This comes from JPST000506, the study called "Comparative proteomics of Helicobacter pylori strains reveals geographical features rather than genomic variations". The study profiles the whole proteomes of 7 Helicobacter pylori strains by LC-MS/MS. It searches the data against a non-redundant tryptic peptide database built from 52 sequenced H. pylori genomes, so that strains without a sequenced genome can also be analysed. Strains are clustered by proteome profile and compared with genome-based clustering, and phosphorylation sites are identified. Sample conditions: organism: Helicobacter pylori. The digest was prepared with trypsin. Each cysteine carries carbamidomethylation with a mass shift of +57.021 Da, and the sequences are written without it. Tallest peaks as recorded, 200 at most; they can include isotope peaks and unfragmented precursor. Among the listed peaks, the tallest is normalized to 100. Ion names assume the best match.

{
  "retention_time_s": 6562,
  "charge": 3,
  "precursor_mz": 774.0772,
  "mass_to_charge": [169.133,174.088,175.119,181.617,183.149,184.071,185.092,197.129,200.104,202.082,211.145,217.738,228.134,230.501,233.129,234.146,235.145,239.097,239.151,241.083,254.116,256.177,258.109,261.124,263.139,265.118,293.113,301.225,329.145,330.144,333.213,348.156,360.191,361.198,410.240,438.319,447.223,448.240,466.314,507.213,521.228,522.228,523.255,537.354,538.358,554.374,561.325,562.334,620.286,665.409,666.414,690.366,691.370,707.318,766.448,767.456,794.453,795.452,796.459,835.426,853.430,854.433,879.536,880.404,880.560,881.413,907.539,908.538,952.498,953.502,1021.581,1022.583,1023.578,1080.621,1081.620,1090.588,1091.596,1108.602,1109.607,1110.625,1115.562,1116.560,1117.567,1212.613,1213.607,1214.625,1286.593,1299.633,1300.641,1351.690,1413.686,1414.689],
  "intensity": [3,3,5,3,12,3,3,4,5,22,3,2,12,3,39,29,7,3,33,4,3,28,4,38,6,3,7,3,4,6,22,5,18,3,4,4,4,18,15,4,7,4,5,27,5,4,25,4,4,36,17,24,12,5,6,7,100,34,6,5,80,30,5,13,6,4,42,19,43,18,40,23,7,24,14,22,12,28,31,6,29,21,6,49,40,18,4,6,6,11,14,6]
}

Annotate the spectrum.
y2 +SK (234.146), y3 +V (333.213), y4 +D (448.240), y5 +L (561.325), y6 +E (690.366), y7 +Y (853.430), y8 +V (952.498), y9 +Y (1115.562), y10 +P (1212.613), y12 +NS (1413.686), b2 +VR (256.177), b4 +PI (466.314), b5 +A (537.354), b6 +Q (665.409), b7 +E (794.453), b8 +L (907.539), b9 +N (1021.581), b10 +S (1108.602), y7-H2O (835.426), b2-NH3 (239.151), b12-NH3 (1351.690), a4 (438.319), a8 (879.536), a10 (1080.621), internal-NS-CO (174.088), internal-PI-CO (183.149), internal-NS-H2O (184.071), internal-SP (185.092), internal-AQ (200.104), internal-NS (202.082), internal-PI (211.145), internal-LN (228.134), internal-PY-CO (233.129), internal-YV-CO (235.145), internal-QE (258.109), internal-PY (261.124), internal-YV (263.139), internal-YE-CO (265.118), internal-YE (293.113), internal-AQE (329.145), internal-SPY-H2O (330.144), internal-SPY (348.156), internal-PYV (360.191), internal-PIAQ (410.240), internal-SPYV (447.223), internal-YELD (521.228), internal-PYVY (523.255), internal-PYV M+1 (361.198), internal-YELD M+1 (522.228), b5 M+1 (538.358), b6 M+1 (666.414), y6 M+1 (691.370), b7 M+1 (795.452), b7 M+2 (796.459), y7 M+1 (854.433), b8 M+1 (908.538), y8 M+1 (953.502), b9 M+1 (1022.583), b9 M+2 (1023.578), a10 M+1 (1081.620), b10 M+1 (1109.607), y9 M+1 (1116.560), y9 M+2 (1117.567), y10 M+1 (1213.607), y12 M+1 (1414.689)

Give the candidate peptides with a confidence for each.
{"VRPIAQELNSPYVYELDVSK": "99%"}

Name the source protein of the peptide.
Enoyl-[acyl-carrier-protein] reductase [NADH] FabI (fabI, O24990, Helicobacter pylori), residues 48 to 67.

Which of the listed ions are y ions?
y2, y3, y4, y5, y6, y7, y8, y9, y10 and y12.